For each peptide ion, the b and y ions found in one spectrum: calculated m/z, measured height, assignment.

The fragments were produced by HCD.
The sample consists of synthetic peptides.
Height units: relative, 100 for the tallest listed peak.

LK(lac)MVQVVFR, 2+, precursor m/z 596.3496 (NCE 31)
175.119 [72] [y(1)]
314.207 [87] [b(2)]
322.187 [16] [y(2)]
386.225 [4] [b(6)²⁺]
421.256 [23] [y(3)]
445.248 [21] [b(3)]
520.324 [9] [y(4)]
544.316 [1] [b(4)]
648.383 [22] [y(5)]
672.375 [2] [b(5)]
747.451 [60] [y(6)]
771.443 [11] [b(6)]
878.492 [100] [y(7)]
1078.608 [12] [y(8)]

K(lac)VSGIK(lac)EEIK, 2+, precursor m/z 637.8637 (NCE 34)
147.113 [100] [y(1)]
260.197 [71] [y(2)]
389.239 [35] [y(3)]
443.748 [10] [b(7)²⁺]
444.245 [15] [b(4)]
518.282 [57] [y(4)]
557.329 [16] [b(5)]
718.398 [52] [y(5)]
757.445 [13] [b(6)]
831.482 [74] [y(6)]
886.488 [25] [b(7)]
1015.531 [70] [b(8)]
1128.615 [30] [b(9)]

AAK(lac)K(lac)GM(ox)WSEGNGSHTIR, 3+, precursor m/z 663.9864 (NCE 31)
143.081 [29] [b(2)]
175.119 [100] [y(1)]
263.658 [2] [y(4)²⁺]
272.160 [19] [b(4)²⁺]
288.203 [3] [y(2)]
307.174 [1] [y(5)²⁺]
343.198 [60] [b(3)]
389.251 [9] [y(3)]
421.217 [8] [y(8)²⁺]
467.229 [9] [b(7)²⁺]
485.739 [5] [y(9)²⁺]
510.745 [4] [b(8)²⁺]
526.310 [13] [y(4)]
529.255 [13] [y(10)²⁺]
543.314 [21] [b(4)]
575.266 [6] [b(9)²⁺]
613.342 [4] [y(5)]
622.294 [31] [y(11)²⁺]
670.363 [11] [y(6)]
695.812 [1] [y(12)²⁺]
724.323 [46] [y(13)²⁺]
784.406 [5] [y(7)]
801.354 [1] [b(14)²⁺]
824.381 [27] [y(14)²⁺]
841.427 [15] [y(8)]
970.470 [15] [y(9)]
1020.482 [46] [b(8)]
1057.502 [16] [y(10)]
1243.581 [1] [y(11)]
1377.610 [1] [b(12)]

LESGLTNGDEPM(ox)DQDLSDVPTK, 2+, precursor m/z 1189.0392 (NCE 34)
147.113 [13] [y(1)]
243.134 [10] [b(2)]
248.160 [13] [y(2)]
345.213 [100] [y(3)]
387.187 [8] [b(4)]
444.282 [45] [y(4)]
559.309 [8] [y(5)]
646.341 [17] [y(6)]
759.425 [10] [y(7)]
1002.510 [8] [y(9)]
1361.625 [17] [y(12)]
1490.668 [8] [y(13)]

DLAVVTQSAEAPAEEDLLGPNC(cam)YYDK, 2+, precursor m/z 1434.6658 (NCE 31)
147.113 [19] [y(1)]
229.118 [50] [b(2)]
262.140 [7] [y(2)]
300.155 [50] [b(3)]
399.224 [100] [b(4)]
498.292 [33] [b(5)]
588.266 [50] [y(4)]
727.398 [2] [b(7)]
748.297 [29] [y(5)]
814.430 [6] [b(8)]
885.468 [14] [b(9)]
892.396 [7] [y(15)²⁺]
959.393 [6] [y(7)]
1014.510 [26] [b(10)]
1016.414 [60] [y(8)]
1320.610 [9] [y(24)²⁺]
1783.784 [49] [y(15)]

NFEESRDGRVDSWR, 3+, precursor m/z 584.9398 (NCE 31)
175.119 [22] [y(1)]
262.119 [4] [b(2)]
282.132 [1] [y(4)²⁺]
331.666 [1] [y(5)²⁺]
361.198 [1] [y(2)]
391.161 [1] [b(3)]
438.228 [100] [y(7)²⁺]
448.230 [17] [y(3)]
495.741 [3] [y(8)²⁺]
546.247 [5] [b(9)²⁺]
653.295 [11] [b(11)²⁺]
662.326 [3] [y(5)]
681.829 [2] [y(11)²⁺]
696.811 [3] [b(12)²⁺]
746.350 [5] [y(12)²⁺]
789.850 [2] [b(13)²⁺]
819.885 [1] [y(13)²⁺]
878.364 [37] [b(7)]
1233.608 [1] [y(10)]

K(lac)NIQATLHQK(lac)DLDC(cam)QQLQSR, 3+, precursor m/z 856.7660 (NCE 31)
175.119 [21] [y(1)]
262.151 [15] [y(2)]
314.177 [22] [b(5)²⁺]
315.166 [100] [b(2)]
390.210 [10] [y(3)]
421.243 [14] [b(7)²⁺]
428.250 [29] [b(3)]
556.309 [5] [b(4)]
627.346 [3] [b(5)]
631.352 [23] [y(5)]
631.793 [3] [y(10)²⁺]
711.373 [7] [b(11)²⁺]
759.411 [14] [y(6)]
767.915 [4] [b(12)²⁺]
825.428 [6] [b(13)²⁺]
978.537 [4] [b(8)]
1090.044 [5] [b(17)²⁺]
1106.595 [4] [b(9)]
1154.073 [6] [b(18)²⁺]
1262.579 [5] [y(10)]
1421.738 [1] [b(11)]

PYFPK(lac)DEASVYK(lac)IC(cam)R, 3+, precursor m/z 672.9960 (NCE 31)
175.119 [100] [y(1)]
261.123 [59] [b(2)]
353.184 [9] [b(5)²⁺]
408.192 [54] [b(3)]
410.697 [16] [b(6)²⁺]
455.744 [6] [y(6)²⁺]
475.219 [23] [b(7)²⁺]
505.245 [14] [b(4)]
510.737 [4] [b(8)²⁺]
534.779 [3] [y(8)²⁺]
648.350 [5] [y(4)]
685.319 [2] [b(11)²⁺]
705.361 [29] [b(5)]
805.398 [22] [y(12)²⁺]
820.388 [35] [b(6)]
949.430 [28] [b(7)]
1020.467 [13] [b(8)]
1107.499 [4] [b(9)]

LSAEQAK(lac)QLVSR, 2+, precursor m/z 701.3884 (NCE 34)
175.119 [23] [y(1)]
201.123 [18] [b(2)]
262.151 [49] [y(2)]
272.160 [6] [b(3)]
361.219 [32] [y(3)]
401.203 [7] [b(4)]
401.743 [2] [y(6)²⁺]
437.261 [1] [y(7)²⁺]
474.303 [31] [y(4)]
501.291 [2] [y(8)²⁺]
529.262 [4] [b(5)]
565.812 [1] [y(9)²⁺]
600.299 [6] [b(6)]
602.362 [51] [y(5)]
800.415 [2] [b(7)]
802.478 [61] [y(6)]
873.515 [100] [y(7)]
928.473 [11] [b(8)]
1001.574 [68] [y(8)]
1041.557 [2] [b(9)]
1130.616 [34] [y(9)]
1201.654 [28] [y(10)]
1288.686 [18] [y(11)]

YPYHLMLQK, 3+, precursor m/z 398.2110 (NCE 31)
138.089 [2] [y(2)²⁺]
147.113 [47] [y(1)]
260.152 [2] [y(4)²⁺]
261.123 [22] [b(2)]
275.171 [14] [y(2)]
281.126 [7] [b(4)²⁺]
385.223 [38] [y(6)²⁺]
388.255 [22] [y(3)]
403.189 [3] [b(6)²⁺]
459.731 [1] [b(7)²⁺]
466.755 [34] [y(7)²⁺]
515.281 [100] [y(8)²⁺]
519.296 [32] [y(4)]
523.760 [1] [b(8)²⁺]
561.246 [7] [b(4)]
632.380 [34] [y(5)]
674.330 [6] [b(5)]
769.439 [46] [y(6)]
805.370 [4] [b(6)]
918.454 [2] [b(7)]
932.502 [13] [y(7)]

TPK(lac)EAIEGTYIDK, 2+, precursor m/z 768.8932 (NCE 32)
147.113 [32] [y(1)]
199.108 [21] [b(2)]
262.140 [65] [y(2)]
356.697 [1] [b(6)²⁺]
375.224 [32] [y(3)]
399.224 [40] [b(3)]
413.203 [1] [y(7)²⁺]
421.219 [1] [b(7)²⁺]
449.729 [3] [b(8)²⁺]
505.264 [1] [y(9)²⁺]
528.266 [38] [b(4)]
538.287 [21] [y(4)]
599.304 [32] [b(5)]
639.335 [5] [y(5)]
669.843 [13] [y(11)²⁺]
696.356 [38] [y(6)]
712.388 [16] [b(6)]
718.369 [100] [y(12)²⁺]
825.399 [47] [y(7)]
841.430 [9] [b(7)]
898.452 [4] [b(8)]
938.483 [33] [y(8)]
999.499 [4] [b(9)]
1009.520 [74] [y(9)]
1138.563 [59] [y(10)]
1162.563 [3] [b(10)]
1275.647 [2] [b(11)]
1338.679 [28] [y(11)]
1390.674 [2] [b(12)]
1435.731 [1] [y(12)]